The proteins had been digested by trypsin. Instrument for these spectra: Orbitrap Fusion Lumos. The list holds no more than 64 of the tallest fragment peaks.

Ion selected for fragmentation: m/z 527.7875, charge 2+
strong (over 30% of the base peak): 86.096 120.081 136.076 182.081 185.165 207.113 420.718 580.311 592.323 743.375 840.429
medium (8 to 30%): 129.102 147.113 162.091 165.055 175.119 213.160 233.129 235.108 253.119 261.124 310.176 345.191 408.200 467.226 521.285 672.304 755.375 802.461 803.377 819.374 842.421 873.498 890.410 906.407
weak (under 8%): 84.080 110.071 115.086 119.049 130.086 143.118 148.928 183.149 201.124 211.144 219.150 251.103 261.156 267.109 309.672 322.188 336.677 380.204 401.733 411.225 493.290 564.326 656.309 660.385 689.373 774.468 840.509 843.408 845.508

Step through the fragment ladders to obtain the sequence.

Converting the precursor at m/z 527.7875 (2+) to neutral mass gives 1053.560 Da.

b ions read from the N-terminal end; the starting point is a proton (1.007):
b 408.200: +407.193 = a gap, not read here
b 521.285: +113.085 = L/I
b 592.323: +71.038 = A
b 689.373: +97.050 = P
b 802.461: +113.088 = L/I
b 873.498: +71.037 = A
Taking water and the last b ion from MH+ leaves 163.06 = Y

These steps get as far as {407.193}LAPLAY, leaving the gaps open. Any L could be I.

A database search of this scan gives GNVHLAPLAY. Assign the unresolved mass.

- GNVH: calculated 407.192, observed 407.193
Calculated mass 1053.561 Da; observed 1053.560 Da.

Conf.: near certain, 99%
Assignments:
- Imm-L/I, 86.096
- Imm-H, 110.071
- Imm-Y, 136.076
- y1+, 182.081
- y2-H2O+, 235.108
- y2+, 253.119
- internal-HLA, 322.188
- b7-NH3++, 336.677
- b7++, 345.191
- a4+, 380.204
- b8++, 401.733
- b4+, 408.200
- a5+, 493.290
- b5+, 521.285
- a6+, 564.326
- b6+, 592.323
- b7+, 689.373
- a8+, 774.468
- b8+, 802.461
- b9+, 873.498